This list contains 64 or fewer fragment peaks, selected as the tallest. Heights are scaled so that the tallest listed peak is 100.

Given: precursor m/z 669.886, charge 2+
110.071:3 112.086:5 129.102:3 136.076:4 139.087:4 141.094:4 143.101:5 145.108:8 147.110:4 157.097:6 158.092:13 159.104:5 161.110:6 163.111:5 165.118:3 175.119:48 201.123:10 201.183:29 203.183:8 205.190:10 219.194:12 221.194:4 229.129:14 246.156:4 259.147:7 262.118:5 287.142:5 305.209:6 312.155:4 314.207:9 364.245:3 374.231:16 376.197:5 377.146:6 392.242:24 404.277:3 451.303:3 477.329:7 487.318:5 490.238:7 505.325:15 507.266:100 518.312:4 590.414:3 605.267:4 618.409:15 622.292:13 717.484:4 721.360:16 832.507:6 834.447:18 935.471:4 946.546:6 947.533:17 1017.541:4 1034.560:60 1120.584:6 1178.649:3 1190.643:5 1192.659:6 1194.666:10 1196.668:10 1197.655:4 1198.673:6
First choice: [iTRAQ8plex]-SLLVDGGFAR
ID confidence: 0.99
Also possible: none
Modified residues: an iTRAQ 8-plex tag on the N-terminus | Share of listed intensity explained: 55% | Bonds covered: 8 of 9 | From protein: Methyltransferase type 11 domain-containing protein (PTTT1_LOCUS7345, A0A8J9SPL4) | Location: 381-390 | Species: Phaeodactylum tricornutum | Precursor neutral mass: 1337.757 Da | Order not shown by the fragments: none
Interpreted peaks:
110.071 3 none
112.086 5 R-NH3 immonium
129.102 3 none
136.076 4 none
139.087 4 none
141.094 4 none
143.101 5 none
145.108 8 none
147.110 4 none
157.097 6 none
158.092 13 y1-NH3
159.104 5 none
161.110 6 none
163.111 5 none
165.118 3 none
175.119 48 y1
201.123 10 none
201.183 29 none
203.183 8 none
205.190 10 none
219.194 12 none
221.194 4 none
229.129 14 y2-NH3
246.156 4 y2
259.147 7 none
262.118 5 GGF internal
287.142 5 none
305.209 6 whole tag
312.155 4 none
314.207 9 none
364.245 3 a1
374.231 16 none
376.197 5 y3-NH3
377.146 6 DGGF internal
392.242 24 b1
404.277 3 none
451.303 3 none
477.329 7 a2
487.318 5 b2-H2O
490.238 7 y5-NH3
505.325 15 b2
507.266 100 y5
518.312 4 none
590.414 3 a3
605.267 4 y6-NH3
618.409 15 b3
622.292 13 y6
717.484 4 b4
721.360 16 y7
832.507 6 b5
834.447 18 y8
935.471 4 none
946.546 6 b7
947.533 17 y9
1017.541 4 none
1034.560 60 none
1120.584 6 none
1178.649 3 none
1190.643 5 none
1192.659 6 none
1194.666 10 none
1196.668 10 none
1197.655 4 none
1198.673 6 none

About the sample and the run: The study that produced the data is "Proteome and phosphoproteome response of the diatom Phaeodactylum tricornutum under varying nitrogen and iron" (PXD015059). Material from Phaeodactylum tricornutum was analysed. Trypsin digestion, iTRAQ 8-plex labelling, fractionation, IMAC phosphopeptide enrichment for phospho runs, LC-MS/MS on LTQ Orbitrap Velos or Velos Pro. Digestion of the proteins employed trypsin. Instrument = LTQ Orbitrap Velos.